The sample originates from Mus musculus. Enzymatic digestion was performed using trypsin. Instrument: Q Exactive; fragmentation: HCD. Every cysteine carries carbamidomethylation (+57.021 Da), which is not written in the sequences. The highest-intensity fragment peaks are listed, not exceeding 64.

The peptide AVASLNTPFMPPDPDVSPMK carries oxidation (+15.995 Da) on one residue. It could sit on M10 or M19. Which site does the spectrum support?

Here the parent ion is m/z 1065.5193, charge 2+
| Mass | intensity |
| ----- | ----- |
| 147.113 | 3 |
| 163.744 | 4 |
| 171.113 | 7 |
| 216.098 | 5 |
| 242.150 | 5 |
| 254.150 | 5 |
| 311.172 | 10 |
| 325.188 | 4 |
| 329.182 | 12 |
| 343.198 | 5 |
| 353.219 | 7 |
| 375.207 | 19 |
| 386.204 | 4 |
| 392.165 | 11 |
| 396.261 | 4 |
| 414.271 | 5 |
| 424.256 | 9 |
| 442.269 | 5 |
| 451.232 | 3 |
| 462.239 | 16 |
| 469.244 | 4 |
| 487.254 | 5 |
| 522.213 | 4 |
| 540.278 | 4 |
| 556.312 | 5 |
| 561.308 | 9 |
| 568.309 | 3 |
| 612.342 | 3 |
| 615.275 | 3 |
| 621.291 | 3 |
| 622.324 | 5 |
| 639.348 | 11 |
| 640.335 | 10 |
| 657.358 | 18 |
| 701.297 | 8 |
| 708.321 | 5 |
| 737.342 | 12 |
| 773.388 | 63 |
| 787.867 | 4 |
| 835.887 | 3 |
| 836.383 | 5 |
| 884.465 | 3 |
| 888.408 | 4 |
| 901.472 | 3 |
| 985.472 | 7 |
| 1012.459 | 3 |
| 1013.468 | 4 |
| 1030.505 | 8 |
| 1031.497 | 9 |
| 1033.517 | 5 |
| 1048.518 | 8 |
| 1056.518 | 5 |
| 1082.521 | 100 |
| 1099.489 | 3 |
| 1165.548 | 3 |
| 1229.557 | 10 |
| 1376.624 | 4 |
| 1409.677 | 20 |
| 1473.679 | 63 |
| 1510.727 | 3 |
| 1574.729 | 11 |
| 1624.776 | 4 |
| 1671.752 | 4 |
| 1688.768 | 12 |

Evidence: y3 at 375.207, y7 at 773.388 and y10 at 1082.521. Fits M10. Does not fit M19. Site assignment: M10 (AVASLNTPFM[Oxidation]PPDPDVSPMK).

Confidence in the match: 0.99
Fragment assignments: 147.113 = y1, 375.207 = y3, 462.239 = y4, 561.308 = y5, 773.388 = y7, 888.408 = y8, 985.472 = y9, 1082.521 = y10, 1229.557 = y11, 1376.624 = y12, 1473.679 = y13, 737.342 = y13++, 1574.729 = y14, 787.867 = y14++, 1688.768 = y15, 171.113 = b2, 242.150 = b3, 329.182 = b4, 442.269 = b5, 556.312 = b6, 657.358 = b7, 901.472 = b9, 1048.518 = b10, 1409.677 = y13-CH4SO, 1510.727 = y14-CH4SO, 1624.776 = y15-CH4SO, 1671.752 = y15-NH3, 835.887 = y15-H2O++, 311.172 = b4-H2O, 424.256 = b5-H2O, 639.348 = b7-H2O, 640.335 = b7-NH3, 1030.505 = b10-H2O, 1031.497 = b10-NH3, 414.271 = a5, 1033.517 = precursor-CH4SO++, 1056.518 = precursor-H2O++, 216.098 = int. NT, 386.204 = int. ASLN, 392.165 = int. PFM[Oxidation], 621.291 = int. PPDPDV, 701.297 = int. PFM[Oxidation]PPD, 836.383 = y15-H2O++ isotope